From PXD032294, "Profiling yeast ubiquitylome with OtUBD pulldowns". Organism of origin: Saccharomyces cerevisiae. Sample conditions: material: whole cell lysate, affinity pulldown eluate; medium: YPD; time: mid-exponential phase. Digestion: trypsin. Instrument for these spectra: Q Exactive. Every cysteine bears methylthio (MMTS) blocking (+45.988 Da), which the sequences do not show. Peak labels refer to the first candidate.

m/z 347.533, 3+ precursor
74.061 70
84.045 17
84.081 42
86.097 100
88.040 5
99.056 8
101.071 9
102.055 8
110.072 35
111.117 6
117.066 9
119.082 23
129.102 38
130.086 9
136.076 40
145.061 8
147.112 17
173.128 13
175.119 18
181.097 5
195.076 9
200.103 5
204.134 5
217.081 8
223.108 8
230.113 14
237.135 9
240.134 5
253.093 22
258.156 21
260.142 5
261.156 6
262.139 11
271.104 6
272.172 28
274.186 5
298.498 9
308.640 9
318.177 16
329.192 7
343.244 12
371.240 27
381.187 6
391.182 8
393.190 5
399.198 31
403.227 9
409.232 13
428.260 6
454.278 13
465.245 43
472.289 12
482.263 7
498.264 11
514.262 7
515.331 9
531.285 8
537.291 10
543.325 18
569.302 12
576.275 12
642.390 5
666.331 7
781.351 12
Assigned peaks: 147.112 y1, 74.061 y1^2, 262.139 y2, 399.198 y3, 200.103 y3^2, 498.264 y4, 569.302 y5, 258.156 b2, 371.240 b3, 472.289 b4, 543.325 b5, 642.390 b6, 129.102 y1-H2O, 130.086 y1-NH3, 381.187 y3-H2O, 454.278 b4-H2O, 343.244 a3, 515.331 a5, 237.135 int VH, 253.093 int HD, 84.081 imm K-NH3, 86.097 imm L/I, 88.040 imm D, 110.072 imm H
Proposed peptide: RTLTAVHDK
Match confidence: almost certain, 99%
Could also be: -
PTMs: none | Calculated monoisotopic mass: 1039.5774 Da | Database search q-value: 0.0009 | Peptide ends: one end was not made by the enzyme